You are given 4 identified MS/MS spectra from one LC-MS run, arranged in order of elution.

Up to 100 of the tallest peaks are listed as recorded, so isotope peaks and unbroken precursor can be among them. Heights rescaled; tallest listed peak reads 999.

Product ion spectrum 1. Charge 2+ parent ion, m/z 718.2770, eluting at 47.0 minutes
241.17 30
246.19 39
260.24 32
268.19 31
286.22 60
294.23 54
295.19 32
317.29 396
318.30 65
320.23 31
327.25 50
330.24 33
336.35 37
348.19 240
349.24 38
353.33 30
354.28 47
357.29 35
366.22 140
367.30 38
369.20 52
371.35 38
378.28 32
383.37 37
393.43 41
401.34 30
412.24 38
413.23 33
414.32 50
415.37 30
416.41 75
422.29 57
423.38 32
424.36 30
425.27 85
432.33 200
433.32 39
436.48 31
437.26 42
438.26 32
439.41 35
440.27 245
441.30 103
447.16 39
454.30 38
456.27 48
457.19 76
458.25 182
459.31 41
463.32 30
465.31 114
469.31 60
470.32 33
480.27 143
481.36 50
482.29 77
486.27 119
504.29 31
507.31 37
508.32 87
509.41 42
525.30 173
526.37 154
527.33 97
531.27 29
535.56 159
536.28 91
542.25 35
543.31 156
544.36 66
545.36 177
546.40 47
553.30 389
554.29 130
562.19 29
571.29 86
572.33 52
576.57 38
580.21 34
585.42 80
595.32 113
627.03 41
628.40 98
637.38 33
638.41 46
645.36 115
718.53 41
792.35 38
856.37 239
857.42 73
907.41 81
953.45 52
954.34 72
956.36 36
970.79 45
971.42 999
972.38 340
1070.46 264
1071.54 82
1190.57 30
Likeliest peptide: DSYVDM(+15.99)NDSM(+15.99)AR
Certainty: 0.99
Molecular formula: C55H86N16O25S2; Taxon: Bdellovibrio bacteriovorus
Assignments: y8 at 971.42 | y8 M+1 at 972.38 | y9 at 1070.46 | b3-H2O at 348.19 | y7 at 856.37 | y4 at 480.27 | b3 at 366.22 | y8++ at 486.27 | b4 at 465.31 | y5 at 595.32 | y9 M+1 at 1071.54 | y7 M+1 at 857.42 | y8-NH3 at 954.34 | y8-H2O at 953.45 | y4 M+1 at 481.36 | a4 at 437.26 | y2 at 246.19 | b4-H2O at 447.16 | b3 M+1 at 367.30 | b8 at 956.36 | b5 at 580.21 | b10 at 1190.57 | b5-H2O at 562.19

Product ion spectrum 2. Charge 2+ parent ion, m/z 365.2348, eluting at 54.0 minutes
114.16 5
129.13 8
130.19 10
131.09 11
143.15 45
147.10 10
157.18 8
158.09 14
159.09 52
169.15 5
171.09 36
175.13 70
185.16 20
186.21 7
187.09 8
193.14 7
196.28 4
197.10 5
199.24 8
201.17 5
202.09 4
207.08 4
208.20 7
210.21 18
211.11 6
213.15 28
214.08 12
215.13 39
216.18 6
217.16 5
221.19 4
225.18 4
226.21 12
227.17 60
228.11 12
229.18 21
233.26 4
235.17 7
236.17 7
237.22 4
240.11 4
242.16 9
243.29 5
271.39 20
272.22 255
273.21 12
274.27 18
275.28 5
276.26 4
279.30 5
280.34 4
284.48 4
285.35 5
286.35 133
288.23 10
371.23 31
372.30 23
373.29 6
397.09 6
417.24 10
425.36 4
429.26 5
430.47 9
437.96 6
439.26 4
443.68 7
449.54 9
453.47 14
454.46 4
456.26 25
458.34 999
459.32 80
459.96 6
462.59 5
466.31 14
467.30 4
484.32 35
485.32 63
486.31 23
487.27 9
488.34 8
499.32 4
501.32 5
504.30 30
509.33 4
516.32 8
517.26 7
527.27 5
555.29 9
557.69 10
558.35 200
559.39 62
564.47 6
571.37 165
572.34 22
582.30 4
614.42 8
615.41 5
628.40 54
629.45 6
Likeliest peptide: TGIVLAR
Certainty: 0.99
Molecular formula: C32H60N10O9; Taxon: Bdellovibrio bacteriovorus
Assignments: y4 at 458.34 | b3 at 272.22 | y5 at 571.37 | y5++ at 286.35 | y4 M+1 at 459.32 | y1 at 175.13 | y6 at 628.40 | b2 at 159.09 | b5 at 484.32 | b4 at 371.23 | y5 M+1 at 572.34 | y2-NH3 at 229.18 | y6 M+1 at 629.45

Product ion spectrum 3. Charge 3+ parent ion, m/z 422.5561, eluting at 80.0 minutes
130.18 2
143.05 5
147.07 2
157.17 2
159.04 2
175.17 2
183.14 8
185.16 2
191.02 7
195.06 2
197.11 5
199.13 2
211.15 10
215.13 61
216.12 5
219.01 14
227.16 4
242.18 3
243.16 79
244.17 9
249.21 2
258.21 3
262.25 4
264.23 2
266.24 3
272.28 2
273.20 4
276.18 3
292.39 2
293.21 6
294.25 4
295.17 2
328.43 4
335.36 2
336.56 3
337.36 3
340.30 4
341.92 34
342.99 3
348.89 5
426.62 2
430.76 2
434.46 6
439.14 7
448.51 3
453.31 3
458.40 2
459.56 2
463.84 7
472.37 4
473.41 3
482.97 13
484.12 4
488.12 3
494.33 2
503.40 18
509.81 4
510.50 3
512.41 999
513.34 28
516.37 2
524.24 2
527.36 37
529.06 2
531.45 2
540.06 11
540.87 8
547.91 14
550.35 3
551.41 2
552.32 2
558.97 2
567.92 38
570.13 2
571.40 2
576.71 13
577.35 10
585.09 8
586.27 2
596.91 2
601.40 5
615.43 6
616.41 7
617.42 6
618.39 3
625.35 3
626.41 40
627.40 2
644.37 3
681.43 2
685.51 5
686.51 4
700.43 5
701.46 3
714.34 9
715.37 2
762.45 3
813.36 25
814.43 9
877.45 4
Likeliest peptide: IEPIVEWHDK
Certainty: 0.90
Molecular formula: C59H88N14O17; Taxon: Bdellovibrio bacteriovorus
Assignments: y8++ at 512.41 | b2 at 243.16 | a2 at 215.13 | y9-H2O++ at 567.92 | y6 at 813.36 | y6 M+1 at 814.43

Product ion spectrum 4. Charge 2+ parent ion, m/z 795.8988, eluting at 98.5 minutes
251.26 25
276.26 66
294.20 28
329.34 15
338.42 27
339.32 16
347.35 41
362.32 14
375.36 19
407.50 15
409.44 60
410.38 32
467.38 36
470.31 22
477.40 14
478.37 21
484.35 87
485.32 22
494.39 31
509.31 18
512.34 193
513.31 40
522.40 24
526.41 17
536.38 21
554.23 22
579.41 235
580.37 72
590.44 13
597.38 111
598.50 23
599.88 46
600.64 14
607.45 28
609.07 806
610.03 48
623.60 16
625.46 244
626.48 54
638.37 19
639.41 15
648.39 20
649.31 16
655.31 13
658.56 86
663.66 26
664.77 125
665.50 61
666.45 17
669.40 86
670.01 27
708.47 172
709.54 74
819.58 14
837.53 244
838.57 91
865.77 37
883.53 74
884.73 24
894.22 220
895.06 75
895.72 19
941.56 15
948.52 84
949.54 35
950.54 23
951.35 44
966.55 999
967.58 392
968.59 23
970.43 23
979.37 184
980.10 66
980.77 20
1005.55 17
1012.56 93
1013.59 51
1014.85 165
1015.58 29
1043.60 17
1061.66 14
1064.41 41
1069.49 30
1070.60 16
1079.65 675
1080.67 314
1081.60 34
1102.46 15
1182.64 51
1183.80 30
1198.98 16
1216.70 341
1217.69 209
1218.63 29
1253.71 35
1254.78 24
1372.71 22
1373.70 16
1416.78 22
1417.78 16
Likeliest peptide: AFGVHIEEEGLAYR
Certainty: 0.99
Molecular formula: C72H107N19O22
Assignments: y8 at 966.55 | y10++ at 609.07 | y9 at 1079.65 | y8 M+1 at 967.58 | y10 at 1216.70 | y9 M+1 at 1080.67 | b6 at 625.46 | y7 at 837.53 | y5 at 579.41 | y10 M+1 at 1217.69 | b5 at 512.34 | y6 at 708.47 | a6 at 597.38 | b9 at 1012.56 | y7 M+1 at 838.57 | a5 at 484.35 | y11++ at 658.56 | y8-H2O at 948.52 | b8 at 883.53 | y6 M+1 at 709.54 | y5 M+1 at 580.37 | b3 at 276.26 | y3 at 409.44 | b6 M+1 at 626.48 | b9 M+1 at 1013.59 | b11 at 1182.64 | a4 at 347.35 | b5 M+1 at 513.31 | b12 at 1253.71 | b5-H2O at 494.39 | b11 M+1 at 1183.80 | b10 at 1069.49 | b6-H2O at 607.45 | y2 at 338.42 | y4 at 522.40 | b12 M+1 at 1254.78 | y12 at 1372.71 | b13 at 1416.78 | b13 M+1 at 1417.78 | y12 M+1 at 1373.70 | b10 M+1 at 1070.60

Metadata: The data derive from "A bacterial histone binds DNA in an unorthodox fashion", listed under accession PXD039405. Recorded for this sample: organism: Bdellovibrio bacteriovorus; material: cells; extract: sucrose gradient top fraction (soluble cytosolic proteins); method: LTQ Orbitrap Velos, CID, 120 min stepped gradient. Protease for the digest: trypsin. Ion dissociation was performed by CID. Fragment m/z values are accurate only to about 0.5.